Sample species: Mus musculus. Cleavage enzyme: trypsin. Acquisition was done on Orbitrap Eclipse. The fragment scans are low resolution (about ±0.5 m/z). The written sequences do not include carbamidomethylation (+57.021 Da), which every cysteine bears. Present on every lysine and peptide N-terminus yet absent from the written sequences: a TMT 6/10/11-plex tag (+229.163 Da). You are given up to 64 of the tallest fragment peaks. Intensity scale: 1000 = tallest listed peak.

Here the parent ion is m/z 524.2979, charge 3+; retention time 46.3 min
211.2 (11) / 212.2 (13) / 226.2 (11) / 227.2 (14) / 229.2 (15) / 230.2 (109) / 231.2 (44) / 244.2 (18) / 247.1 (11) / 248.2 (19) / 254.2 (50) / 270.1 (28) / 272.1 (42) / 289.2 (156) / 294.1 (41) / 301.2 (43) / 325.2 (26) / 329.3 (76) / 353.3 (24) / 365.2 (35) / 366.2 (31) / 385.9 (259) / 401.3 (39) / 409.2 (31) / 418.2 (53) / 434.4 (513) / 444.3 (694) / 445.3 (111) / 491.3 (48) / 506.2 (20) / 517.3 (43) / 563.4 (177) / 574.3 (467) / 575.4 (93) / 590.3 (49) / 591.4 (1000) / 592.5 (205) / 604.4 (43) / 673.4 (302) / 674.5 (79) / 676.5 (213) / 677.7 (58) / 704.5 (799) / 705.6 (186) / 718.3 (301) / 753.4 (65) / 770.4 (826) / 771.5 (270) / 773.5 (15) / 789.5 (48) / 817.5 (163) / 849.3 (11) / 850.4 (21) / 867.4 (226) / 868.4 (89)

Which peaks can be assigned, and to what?
272.1 → y2-NH3
289.2 → y2
301.2 → a1
329.3 → b1
385.9 → y7²⁺
418.2 → y3
434.4 → y8²⁺
444.3 → b2
445.3 → b2 iso1
517.3 → y4
563.4 → a3
574.3 → y5
575.4 → y5 iso1
591.4 → b3
592.5 → b3 iso1
673.4 → y6
674.5 → y6 iso1
676.5 → a4
704.5 → b4
705.6 → b4 iso1
753.4 → y7-NH3
770.4 → y7
771.5 → y7 iso1
867.4 → y8
868.4 → y8 iso1

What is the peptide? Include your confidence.
VDFLPPVGVENR
P(correct): 0.99

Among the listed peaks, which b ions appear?
b1, b2, b3 and b4.

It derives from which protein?
Mannosyl-oligosaccharide 1,2-alpha-mannosidase IA (Man1a1, P45700), residues 176 to 187; the same sequence is also encoded elsewhere (other genes: 1).

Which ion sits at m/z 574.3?
m/z 574.3 is labelled y5, which refers to the last 5 residues (GVENR), charge 1+.

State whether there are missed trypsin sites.
It has none.